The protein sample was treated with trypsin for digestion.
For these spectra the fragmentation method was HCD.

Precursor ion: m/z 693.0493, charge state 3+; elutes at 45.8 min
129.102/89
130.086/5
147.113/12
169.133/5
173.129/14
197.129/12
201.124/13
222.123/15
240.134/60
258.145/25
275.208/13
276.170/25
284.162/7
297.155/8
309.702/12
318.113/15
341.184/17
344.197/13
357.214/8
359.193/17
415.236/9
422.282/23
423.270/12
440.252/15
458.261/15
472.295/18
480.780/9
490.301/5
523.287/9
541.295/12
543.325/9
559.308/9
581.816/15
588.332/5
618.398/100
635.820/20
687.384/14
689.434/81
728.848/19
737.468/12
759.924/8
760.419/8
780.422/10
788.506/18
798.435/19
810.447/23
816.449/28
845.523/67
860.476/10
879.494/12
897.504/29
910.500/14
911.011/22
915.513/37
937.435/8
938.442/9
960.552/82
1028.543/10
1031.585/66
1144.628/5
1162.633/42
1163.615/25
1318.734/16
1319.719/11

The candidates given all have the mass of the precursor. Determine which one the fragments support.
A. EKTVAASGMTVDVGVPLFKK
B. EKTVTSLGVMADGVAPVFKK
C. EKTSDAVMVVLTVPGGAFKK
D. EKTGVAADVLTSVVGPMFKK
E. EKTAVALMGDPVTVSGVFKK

Select B (EKTVTSLGVMADGVAPVFKK). How many b and y ions match? 9 for A, 24 for B, 8 for C, 6 for D and 7 for E.

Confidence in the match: confident
Identified fragments:
y1-H2O	129.102
y1-NH3	130.086
y1	147.113
int PV-CO	169.133
int TV-CO	173.129
int PV	197.129
int TV	201.124
b2-H2O	240.134
b2	258.145
y2	275.208
int FK	276.170
y5 2+	309.702
int MAD	318.113
b3-H2O	341.184
int PVF	344.197
int SLGV	357.214
b3	359.193
int APVF	415.236
y3	422.282
y8 2+	423.270
b4-H2O	440.252
b4	458.261
int PVFK	472.295
y9 2+	480.780
b5-H2O	541.295
b5	559.308
y11 2+	581.816
y5	618.398
p-NH3 3+	687.384
y6	689.434
y15 2+	759.924
y15 2+ M+1	760.419
y7	788.506
b8-H2O	798.435
y16 2+	810.447
b8	816.449
y8	845.523
b9-H2O	897.504
y18 2+	910.500
b9	915.513
y9	960.552
b10-H2O	1028.543
y10	1031.585
y11-H2O	1144.628
y11	1162.633
y13	1318.734